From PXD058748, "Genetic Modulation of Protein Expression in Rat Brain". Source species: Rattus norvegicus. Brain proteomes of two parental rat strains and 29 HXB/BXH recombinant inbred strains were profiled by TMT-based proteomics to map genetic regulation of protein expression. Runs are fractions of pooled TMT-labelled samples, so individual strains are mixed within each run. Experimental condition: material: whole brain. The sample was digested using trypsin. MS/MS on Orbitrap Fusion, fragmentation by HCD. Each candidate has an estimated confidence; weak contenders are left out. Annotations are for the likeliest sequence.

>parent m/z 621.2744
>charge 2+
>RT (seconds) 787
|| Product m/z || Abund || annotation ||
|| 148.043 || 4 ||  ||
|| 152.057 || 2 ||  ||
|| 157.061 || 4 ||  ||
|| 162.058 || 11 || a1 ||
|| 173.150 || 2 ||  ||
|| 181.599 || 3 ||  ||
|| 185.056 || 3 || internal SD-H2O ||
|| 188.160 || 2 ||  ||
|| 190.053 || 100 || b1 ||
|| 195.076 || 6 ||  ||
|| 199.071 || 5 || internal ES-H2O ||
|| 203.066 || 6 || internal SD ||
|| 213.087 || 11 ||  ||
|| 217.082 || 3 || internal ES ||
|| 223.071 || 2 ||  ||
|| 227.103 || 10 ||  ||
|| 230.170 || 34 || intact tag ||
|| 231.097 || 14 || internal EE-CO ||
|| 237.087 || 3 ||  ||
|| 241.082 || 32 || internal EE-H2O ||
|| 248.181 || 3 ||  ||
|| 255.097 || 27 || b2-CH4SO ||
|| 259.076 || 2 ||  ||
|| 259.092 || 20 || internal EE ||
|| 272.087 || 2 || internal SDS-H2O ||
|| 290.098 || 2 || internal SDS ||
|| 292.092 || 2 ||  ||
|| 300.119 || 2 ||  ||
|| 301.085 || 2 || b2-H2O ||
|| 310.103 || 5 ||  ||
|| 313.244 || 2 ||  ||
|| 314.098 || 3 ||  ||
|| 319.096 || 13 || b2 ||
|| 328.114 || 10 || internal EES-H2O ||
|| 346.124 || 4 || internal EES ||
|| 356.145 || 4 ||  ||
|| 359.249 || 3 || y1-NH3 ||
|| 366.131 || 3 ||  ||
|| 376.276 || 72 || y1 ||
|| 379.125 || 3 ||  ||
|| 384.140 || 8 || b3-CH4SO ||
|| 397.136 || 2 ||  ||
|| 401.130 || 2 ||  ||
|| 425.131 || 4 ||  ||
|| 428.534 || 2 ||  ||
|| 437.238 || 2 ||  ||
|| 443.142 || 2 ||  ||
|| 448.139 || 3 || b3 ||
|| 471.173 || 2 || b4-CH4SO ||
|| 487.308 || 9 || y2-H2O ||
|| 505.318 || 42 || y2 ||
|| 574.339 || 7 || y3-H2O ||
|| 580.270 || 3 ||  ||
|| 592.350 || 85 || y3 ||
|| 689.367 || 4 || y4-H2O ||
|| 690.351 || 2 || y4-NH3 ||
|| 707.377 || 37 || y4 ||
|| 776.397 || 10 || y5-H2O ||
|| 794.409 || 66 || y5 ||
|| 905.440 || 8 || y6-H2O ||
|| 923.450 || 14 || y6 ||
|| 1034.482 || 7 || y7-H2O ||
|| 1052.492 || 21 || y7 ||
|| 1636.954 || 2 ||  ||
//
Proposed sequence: (+42.01)-M(+15.99)EESDSEK(+229.16)
Certainty: almost certain, 99%
PTMs: acetylation on the N-terminus, oxidation on M1 and a TMT 6/10/11-plex tag on K8
Molecular formula: C46[13C]4H81N10[15N]O23S
Calculated mass: 1240.5332 Da
Error: +0.8 ppm
Share of listed intensity explained: 88%
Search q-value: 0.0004
Protein: Ras-related GTP-binding protein B (RragB, Q63487)
Position in protein: 1-8
Species: Rattus norvegicus
Measured neutral mass: 1240.534 Da
Residues the ladder does not order: none